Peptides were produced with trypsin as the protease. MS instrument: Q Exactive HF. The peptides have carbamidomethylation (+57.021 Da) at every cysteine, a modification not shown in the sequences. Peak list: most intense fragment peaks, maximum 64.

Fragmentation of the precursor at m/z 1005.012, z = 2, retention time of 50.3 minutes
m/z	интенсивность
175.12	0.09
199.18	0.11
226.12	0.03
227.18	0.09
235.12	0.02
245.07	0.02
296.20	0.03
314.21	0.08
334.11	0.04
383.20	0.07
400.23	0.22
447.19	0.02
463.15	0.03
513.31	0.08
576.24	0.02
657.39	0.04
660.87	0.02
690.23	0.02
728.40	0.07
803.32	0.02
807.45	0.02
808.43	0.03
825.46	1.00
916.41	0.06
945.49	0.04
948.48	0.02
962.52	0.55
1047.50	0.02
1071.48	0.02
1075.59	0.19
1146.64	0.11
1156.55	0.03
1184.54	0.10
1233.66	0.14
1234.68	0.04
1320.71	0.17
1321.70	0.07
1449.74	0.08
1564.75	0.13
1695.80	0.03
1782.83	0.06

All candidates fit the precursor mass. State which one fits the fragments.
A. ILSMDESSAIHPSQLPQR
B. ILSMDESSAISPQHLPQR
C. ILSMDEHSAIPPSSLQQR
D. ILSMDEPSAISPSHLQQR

The answer is A. Ion matches (b and y): 20 for A, 17 for B, 10 for C and 10 for D.

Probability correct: 99%
Fragment matches: y1+ (175.12), a2+ (199.18), int. PQ (226.12), b2+ (227.18), int. HP (235.12), int. DE (245.07), b3-H2O+ (296.20), b3+ (314.21), int. SMD (334.11), y3-NH3+ (383.20), y3+ (400.23), int. LSMD (447.19), int. SMDE (463.15), y4+ (513.31), y12++ (660.87), y6+ (728.40), y7-H2O+ (807.45), y7-NH3+ (808.43), y7+ (825.46), b9-H2O+ (916.41), y8-NH3+ (945.49), y17++ (948.48), y8+ (962.52), b10+ (1047.50), y9+ (1075.59), y10+ (1146.64), b11+ (1184.54), y11+ (1233.66), y12+ (1320.71), y13+ (1449.74), y14+ (1564.75), y15+ (1695.80), y16+ (1782.83)